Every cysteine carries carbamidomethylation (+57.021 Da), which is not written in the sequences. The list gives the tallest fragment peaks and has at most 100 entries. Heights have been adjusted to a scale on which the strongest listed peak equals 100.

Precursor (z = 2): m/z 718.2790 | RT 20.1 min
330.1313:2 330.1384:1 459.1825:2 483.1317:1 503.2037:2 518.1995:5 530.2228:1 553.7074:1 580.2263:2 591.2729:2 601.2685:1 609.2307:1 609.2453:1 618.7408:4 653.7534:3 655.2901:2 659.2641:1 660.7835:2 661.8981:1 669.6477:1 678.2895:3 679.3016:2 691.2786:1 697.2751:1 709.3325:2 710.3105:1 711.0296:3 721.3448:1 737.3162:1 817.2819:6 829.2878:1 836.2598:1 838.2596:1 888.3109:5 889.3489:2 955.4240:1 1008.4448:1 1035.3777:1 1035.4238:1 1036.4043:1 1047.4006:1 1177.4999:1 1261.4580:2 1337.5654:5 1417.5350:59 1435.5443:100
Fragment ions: 817.2819 [y4], 888.3109 [y5], 1035.3777 [y6], 518.1995 [y6^2], 553.7074 [y7^2], 653.7534 [y9^2], 330.1313 [b3], 609.2307 [y8-18^2], 530.2228 [b5-18], 601.2685 [b6-18], 1435.5443 [precursor]
Likeliest peptide: EAEAFAY[+79.9663]Y[+79.9663]RR, probability 0.90
PTMs: phosphorylation on Y7 and phosphorylation on Y8
Explained intensity: 52%
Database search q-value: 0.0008
Protein match: MAX gene-associated protein (MGA, Q8IWI9)
Residues: 2417-2426
Organism: Homo sapiens
Order taken from the database: A2-E3, Y7-R10

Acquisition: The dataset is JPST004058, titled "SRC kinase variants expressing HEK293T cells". Biological source: Homo sapiens. The sample: strain: HEK293T; material: cell lysate; extract: TiO2 phosphopeptide enrichment. Protein cleavage by trypsin.